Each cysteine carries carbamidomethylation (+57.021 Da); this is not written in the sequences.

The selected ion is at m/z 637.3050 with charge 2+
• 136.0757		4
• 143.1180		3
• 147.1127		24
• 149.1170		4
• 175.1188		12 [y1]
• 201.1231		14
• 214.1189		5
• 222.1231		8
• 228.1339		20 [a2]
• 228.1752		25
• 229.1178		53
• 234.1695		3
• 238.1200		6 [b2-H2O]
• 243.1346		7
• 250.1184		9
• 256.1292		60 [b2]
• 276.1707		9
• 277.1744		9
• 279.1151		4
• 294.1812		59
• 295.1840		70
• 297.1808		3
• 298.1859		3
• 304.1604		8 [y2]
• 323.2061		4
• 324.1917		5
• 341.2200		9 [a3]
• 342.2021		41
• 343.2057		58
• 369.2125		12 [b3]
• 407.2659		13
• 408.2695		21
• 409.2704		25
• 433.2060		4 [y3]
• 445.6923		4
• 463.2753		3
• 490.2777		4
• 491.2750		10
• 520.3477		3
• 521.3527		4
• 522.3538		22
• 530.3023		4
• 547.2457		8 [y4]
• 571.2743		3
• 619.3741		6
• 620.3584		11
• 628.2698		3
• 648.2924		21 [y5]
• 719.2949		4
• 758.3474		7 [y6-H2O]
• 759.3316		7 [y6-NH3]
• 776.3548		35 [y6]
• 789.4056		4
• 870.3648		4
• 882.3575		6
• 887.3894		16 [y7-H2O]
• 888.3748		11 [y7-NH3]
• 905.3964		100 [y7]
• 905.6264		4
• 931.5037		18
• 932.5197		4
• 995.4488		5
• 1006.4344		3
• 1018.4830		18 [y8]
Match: [+27.9949]-NLIEQTNEER
Estimated confidence: 85%
Other candidates: another sequence or form (confidence 15%)
Elemental formula: C51H84N16O22
Calculated monoisotopic mass: 1272.5946 Da
Precursor mass error: +0.7 ppm
Intensity explained: 37%
Protein: Clusterin (CLU, Q29482)
Measured neutral mass: 1272.595 Da

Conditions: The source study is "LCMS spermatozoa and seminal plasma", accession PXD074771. This one is from Equus caballus. Paired proteomic comparison of seminal plasma and spermatozoa fractions obtained from the same ejaculates of adult stallions. The aim is to compare abundance-based functional specialization between the two semen compartments. Experimental condition: material: spermatozoa (semen pellet). Protease for the digest: trypsin. Instrument and fragmentation method: Q Exactive HF, HCD.